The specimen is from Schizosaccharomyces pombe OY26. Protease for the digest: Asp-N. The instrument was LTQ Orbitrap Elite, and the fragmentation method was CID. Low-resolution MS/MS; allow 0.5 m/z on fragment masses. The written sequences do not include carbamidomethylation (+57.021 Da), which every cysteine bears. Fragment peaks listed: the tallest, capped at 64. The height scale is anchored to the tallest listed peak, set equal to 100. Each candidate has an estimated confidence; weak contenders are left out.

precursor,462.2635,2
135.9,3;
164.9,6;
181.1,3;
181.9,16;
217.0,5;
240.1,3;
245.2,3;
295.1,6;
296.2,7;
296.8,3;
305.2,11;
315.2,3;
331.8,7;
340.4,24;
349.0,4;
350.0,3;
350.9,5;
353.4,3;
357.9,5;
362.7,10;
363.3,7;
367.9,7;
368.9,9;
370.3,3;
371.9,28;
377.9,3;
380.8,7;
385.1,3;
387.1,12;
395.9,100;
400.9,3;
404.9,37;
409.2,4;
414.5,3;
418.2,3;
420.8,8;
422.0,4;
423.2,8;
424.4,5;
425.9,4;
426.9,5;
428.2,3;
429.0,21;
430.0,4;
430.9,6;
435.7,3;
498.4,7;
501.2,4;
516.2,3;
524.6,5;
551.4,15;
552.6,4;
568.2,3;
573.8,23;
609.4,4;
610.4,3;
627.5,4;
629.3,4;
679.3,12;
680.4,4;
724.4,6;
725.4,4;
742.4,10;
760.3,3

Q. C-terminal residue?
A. Y, tyrosine.

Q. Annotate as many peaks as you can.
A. y1 = 181.9, y2 = 295.1, y3 = 423.2, y4 = 551.4, y5 = 679.3, y5++ = 340.4, y6++ = 404.9, b4 = 501.2, b5 = 629.3, b6 = 742.4, b6++ = 371.9, y6-H2O++ = 395.9, b6-H2O = 724.4, a2 = 217.0, imm Y = 135.9, y4 M+1 = 552.6, y5 M+1 = 680.4

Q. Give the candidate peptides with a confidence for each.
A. DEKKKIY (prob. 0.99)